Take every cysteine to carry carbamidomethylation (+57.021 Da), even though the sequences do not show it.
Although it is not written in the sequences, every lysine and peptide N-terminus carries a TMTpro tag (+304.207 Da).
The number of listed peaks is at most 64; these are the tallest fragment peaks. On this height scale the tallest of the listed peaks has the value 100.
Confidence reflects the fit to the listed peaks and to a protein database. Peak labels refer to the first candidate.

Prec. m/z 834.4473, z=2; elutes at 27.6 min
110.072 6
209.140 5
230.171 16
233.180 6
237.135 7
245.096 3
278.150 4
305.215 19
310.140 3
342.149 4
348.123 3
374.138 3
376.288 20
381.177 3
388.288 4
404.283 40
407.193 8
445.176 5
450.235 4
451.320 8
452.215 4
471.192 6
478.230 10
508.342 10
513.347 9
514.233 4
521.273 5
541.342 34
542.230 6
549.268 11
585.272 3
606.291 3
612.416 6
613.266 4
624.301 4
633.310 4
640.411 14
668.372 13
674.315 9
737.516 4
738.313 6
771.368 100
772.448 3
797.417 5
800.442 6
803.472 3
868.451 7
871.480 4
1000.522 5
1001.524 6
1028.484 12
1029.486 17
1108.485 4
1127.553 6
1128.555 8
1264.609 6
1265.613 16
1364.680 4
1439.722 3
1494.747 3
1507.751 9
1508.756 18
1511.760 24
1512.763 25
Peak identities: 451.320 y1+ +K, 508.342 y2+ +G, 668.372 y3+ +C, 797.417 y4+ +E, 868.451 y5+ +A, 1028.484 y6+ +C, 1127.553 y7+ +V, 1264.609 y8+ +H, 404.283 b1+ +V, 541.342 b2+ +H, 640.411 b3+ +V, 800.442 b4+ +C, 871.480 b5+ +A, 1000.522 b6+ +E, 624.301 y8-NH3++, 376.288 a1+, 513.347 a2+, 612.416 a3+, 772.448 a4+, 110.072 Imm-H, 305.215 intact tag, 1128.555 y7+ iso1
Matches:
#1 VHVCAECGK 0.99
Modifications: only the fixed ones
Chemical formula: C58[13C]14H120N16[15N]4O20S2
Monoisotopic mass: 1666.8780 Da
Precursor mass error: +1.2 ppm
Bonds covered: 8 of 8
Observed mass: 1666.880 Da
Order not fixed by the main ion series: none

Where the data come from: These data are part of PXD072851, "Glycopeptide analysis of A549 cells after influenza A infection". Digested with trypsin. These are HCD spectra.